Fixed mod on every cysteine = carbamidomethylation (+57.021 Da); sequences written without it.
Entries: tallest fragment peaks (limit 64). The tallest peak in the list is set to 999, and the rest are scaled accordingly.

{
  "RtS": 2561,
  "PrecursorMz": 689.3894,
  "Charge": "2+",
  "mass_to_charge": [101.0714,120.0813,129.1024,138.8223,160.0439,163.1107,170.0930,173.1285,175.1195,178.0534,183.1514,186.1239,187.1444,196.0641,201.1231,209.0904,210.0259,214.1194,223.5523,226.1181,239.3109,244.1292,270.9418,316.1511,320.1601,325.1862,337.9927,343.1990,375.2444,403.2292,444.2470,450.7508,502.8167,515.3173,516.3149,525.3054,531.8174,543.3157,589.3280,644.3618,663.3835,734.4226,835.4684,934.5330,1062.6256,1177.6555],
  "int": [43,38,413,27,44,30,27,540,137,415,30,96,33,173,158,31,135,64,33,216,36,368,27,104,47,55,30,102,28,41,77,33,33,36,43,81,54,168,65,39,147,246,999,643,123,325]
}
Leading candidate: TVDKVTAFIVER
Est. probability: 99%
Modified residues: none
Chemical formula: C62H104N16O19
Error: -1.5 ppm
Share of listed intensity explained: 69%
Backbone bonds with an ion: 9 of 11
Order taken from the database: T1-V2, V10-E11
Explained peaks: immonium F = 120.0813, a(2) = 173.1285, y(1) = 175.1195, b(2) = 201.1231, internal DK = 244.1292, b(3) = 316.1511, internal TAF = 320.1601, internal VDK = 343.1990, y(3) = 403.2292, b(4) = 444.2470, a(5) = 515.3173, y(4) = 516.3149, b(5)-H2O = 525.3054, y(9)^2+ = 531.8174, b(5) = 543.3157, y(10)^2+ = 589.3280, b(6) = 644.3618, y(5) = 663.3835, y(6) = 734.4226, y(7) = 835.4684, y(8) = 934.5330, y(9) = 1062.6256, y(10) = 1177.6555

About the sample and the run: The sample was digested using trypsin. Spectra were recorded on Q Exactive using HCD fragmentation.